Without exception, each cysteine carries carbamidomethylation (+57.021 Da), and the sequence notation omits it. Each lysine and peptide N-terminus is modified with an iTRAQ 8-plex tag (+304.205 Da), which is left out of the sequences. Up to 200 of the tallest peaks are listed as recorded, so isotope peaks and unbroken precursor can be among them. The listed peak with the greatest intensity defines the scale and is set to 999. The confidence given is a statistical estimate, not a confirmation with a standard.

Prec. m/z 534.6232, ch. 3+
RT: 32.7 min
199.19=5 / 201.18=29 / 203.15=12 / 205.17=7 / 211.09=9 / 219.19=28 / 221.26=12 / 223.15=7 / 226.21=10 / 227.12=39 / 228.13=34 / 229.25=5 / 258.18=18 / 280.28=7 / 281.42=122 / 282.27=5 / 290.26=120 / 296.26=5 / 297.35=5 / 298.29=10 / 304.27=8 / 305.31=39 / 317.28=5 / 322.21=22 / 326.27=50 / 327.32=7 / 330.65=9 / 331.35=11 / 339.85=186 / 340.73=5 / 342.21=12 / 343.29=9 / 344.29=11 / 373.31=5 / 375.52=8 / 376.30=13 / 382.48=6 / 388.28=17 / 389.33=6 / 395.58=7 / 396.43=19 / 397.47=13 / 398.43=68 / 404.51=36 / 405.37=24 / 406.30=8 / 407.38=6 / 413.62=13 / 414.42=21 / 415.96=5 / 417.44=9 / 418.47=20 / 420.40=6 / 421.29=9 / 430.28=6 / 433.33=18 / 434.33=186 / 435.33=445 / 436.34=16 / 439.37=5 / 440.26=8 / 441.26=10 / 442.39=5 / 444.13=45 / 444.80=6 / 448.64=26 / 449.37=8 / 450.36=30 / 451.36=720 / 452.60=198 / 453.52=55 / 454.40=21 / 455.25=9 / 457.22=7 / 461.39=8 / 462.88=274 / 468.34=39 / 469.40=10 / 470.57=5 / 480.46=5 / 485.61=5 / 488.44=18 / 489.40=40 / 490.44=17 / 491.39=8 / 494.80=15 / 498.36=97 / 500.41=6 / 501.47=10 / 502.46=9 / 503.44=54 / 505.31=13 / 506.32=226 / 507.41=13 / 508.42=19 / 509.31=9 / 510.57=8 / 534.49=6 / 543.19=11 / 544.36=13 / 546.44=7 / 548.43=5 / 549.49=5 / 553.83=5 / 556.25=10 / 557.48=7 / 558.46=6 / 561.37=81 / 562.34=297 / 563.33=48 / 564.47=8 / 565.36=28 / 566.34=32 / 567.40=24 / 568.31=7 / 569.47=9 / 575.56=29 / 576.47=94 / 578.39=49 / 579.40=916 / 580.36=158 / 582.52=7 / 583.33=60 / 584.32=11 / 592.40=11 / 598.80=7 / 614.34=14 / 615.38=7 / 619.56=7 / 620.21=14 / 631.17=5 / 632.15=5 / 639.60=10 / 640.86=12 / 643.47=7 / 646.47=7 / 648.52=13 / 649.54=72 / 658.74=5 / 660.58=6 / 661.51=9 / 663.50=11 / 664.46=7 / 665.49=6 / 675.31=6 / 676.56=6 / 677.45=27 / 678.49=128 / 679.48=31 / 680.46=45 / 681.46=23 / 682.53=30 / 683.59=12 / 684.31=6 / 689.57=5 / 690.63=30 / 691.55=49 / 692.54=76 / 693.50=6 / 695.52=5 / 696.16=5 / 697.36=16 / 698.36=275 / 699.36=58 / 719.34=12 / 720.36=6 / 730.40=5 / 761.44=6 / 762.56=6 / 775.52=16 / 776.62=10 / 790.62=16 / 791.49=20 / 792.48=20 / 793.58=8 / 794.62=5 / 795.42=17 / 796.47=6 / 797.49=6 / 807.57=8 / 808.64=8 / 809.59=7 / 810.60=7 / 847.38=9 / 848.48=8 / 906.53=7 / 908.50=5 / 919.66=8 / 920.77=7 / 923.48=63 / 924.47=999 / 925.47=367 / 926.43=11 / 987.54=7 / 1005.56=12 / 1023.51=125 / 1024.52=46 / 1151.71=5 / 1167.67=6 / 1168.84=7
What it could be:
#1 YDDPEVQK	near certain
PTMs: only the fixed ones
Elemental formula: C57[13C]14H112N16[15N]2O23
Precursor mass error: -5.0 ppm
Explained intensity: 60%
Order not fixed by the main ion series: none
Assigned peaks:
290.26  y2²⁺
339.85  y3²⁺
404.51  y4²⁺
434.33  y1-NH3
451.36  y1
462.88  b5²⁺
468.34  b1
469.40  b1 M+1
561.37  y2-H2O
562.34  y2-NH3
563.33  y2-NH3 M+1
565.36  b2-H2O
576.47  b7²⁺
579.40  y2
580.36  y2 M+1
583.33  b2
584.32  b2 M+1
678.49  y3
679.48  y3 M+1
698.36  b3
699.36  b3 M+1
924.47  b5
925.47  b5 M+1
1023.51  b6
1024.52  b6 M+1

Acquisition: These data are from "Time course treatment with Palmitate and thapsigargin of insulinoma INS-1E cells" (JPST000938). In terms of species, the sample is from Rattus rattus. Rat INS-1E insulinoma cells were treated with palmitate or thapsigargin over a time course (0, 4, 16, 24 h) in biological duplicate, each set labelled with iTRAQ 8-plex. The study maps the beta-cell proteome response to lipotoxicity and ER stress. Conditions of this sample: material: INS-1E insulinoma cells; strain: INS-1E. Digestion enzyme: trypsin. Instrument = LTQ Orbitrap Velos; fragmentation = CID. Fragment tolerance: 0.5 m/z.